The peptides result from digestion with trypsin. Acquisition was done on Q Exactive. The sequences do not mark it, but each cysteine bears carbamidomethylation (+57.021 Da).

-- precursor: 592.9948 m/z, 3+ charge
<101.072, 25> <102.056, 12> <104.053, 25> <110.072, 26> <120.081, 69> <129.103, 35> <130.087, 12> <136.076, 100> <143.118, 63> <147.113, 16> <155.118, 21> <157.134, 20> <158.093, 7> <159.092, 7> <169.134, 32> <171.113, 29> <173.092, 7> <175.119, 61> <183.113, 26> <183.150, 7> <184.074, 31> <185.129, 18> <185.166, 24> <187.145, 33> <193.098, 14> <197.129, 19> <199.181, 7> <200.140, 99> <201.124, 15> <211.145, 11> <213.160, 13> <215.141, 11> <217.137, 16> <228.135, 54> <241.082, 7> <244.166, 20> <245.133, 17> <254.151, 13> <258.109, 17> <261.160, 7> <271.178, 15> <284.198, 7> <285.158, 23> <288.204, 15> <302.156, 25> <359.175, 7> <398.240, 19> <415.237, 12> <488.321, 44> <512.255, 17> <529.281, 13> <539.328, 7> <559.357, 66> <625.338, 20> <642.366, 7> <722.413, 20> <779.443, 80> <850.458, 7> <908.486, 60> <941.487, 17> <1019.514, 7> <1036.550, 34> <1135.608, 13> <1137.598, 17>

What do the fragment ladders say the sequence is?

With a charge of 3+, the precursor at m/z 592.9948 amounts to 1775.963 Da as a neutral molecule.

y-ion series, C-terminus onward, starting at 19.018 (water plus a proton):
y1 175.119: +156.101 = R
y2 288.204: +113.085 = L/I
y4 488.321: +200.117 = a gap, perhaps L/I + S, or T + V
y5 559.357: +71.036 = A
y7 779.443: +220.086 = a gap, perhaps G + Y
y8 908.486: +129.043 = E
y9 1036.550: +128.064 = Q
y10 1135.608: +99.058 = V
Taking the last y ion from MH+ leaves 641.36 = a gap (residues unknown)

b series, reading in from the N-terminus, initial value a proton (1.007):
b2 228.135: +227.128 = a gap, perhaps A + R, or L/I + N, or Q + V
b3 285.158: +57.023 = G
b4 398.240: +113.082 = L/I
b5 529.281: +131.041 = M
b6 642.366: +113.085 = L/I

That gives <gap 227.128>GLMLVQE<gap 220.086>A<gap 200.117>LR; these steps do not settle the rest. Mass does not tell L from I, so L stands for either.

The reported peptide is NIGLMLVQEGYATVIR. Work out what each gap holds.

227.128 = NI (calculated 227.127)
220.086 = GY (calculated 220.085)
200.117 = TV (calculated 200.116)
Calculated mass 1775.960 Da; observed 1775.963 Da.

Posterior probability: 99%
Assignments:
  101.072 immonium Q
  102.056 immonium E
  104.053 immonium M
  136.076 immonium Y
  143.118 internal-IG-CO
  158.093 y1-NH3
  171.113 internal-IG
  173.092 internal-AT
  175.119 y1
  183.113 internal-TV-H2O
  185.166 internal-LV-CO
  200.140 a2
  201.124 internal-TV
  213.160 internal-LV
  217.137 internal-LM-CO
  228.135 b2
  245.133 internal-LM
  258.109 internal-QE
  271.178 y2-NH3
  284.198 internal-IGL
  285.158 b3
  288.204 y2
  302.156 internal-GLM
  398.240 b4
  415.237 internal-IGLM
  488.321 y4
  512.255 b5-NH3
  529.281 b5
  559.357 y5
  625.338 b6-NH3
  642.366 b6
  779.443 y7
  908.486 y8
  1019.514 y9-NH3
  1036.550 y9
  1135.608 y10